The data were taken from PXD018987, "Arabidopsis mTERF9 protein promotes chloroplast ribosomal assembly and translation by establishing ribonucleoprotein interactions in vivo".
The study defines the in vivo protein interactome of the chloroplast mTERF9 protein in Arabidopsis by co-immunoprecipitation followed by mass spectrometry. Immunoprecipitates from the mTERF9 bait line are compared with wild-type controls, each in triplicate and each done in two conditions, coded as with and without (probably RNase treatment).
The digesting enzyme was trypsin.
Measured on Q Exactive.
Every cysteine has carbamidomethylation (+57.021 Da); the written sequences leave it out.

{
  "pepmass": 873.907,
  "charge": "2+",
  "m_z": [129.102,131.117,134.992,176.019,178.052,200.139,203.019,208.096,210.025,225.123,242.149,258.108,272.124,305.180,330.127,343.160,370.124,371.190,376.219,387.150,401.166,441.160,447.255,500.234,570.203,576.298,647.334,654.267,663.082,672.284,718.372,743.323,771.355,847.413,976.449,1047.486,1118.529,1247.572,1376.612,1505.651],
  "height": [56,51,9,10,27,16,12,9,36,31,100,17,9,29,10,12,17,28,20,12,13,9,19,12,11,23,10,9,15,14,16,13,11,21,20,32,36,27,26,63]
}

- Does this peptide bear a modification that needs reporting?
  The answer is no.

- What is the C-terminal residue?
  A (alanine).

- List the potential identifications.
  LQEEEAAEEAAEAAKSA
Confidence: confident, 99%
Other candidates: none in contention

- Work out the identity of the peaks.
  242.149 is b2 | 1505.651 is y15 | 1118.529 is y12 | 1047.486 is y11 | 225.123 is b2-NH3 | 305.180 is y3 | 371.190 is b3 | 1247.572 is y13 | 1376.612 is y14 | 576.298 is y6 | 847.413 is y9 | 976.449 is y10 | 376.219 is y4 | 447.255 is y5 | 258.108 is QE internal | 718.372 is y8 | 200.139 is AK internal | 401.166 is EEAA internal | 387.150 is QEE internal | 500.234 is b4 | 343.160 is AAEA internal | 771.355 is b7 | 330.127 is EEA internal | 647.334 is y7 | 272.124 is EAA internal

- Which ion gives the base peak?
  That peak, m/z 242.149, is b2: the first 2 residues (LQ), charge 1+.

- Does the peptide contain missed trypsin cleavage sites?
  Missed sites: 1, after K15.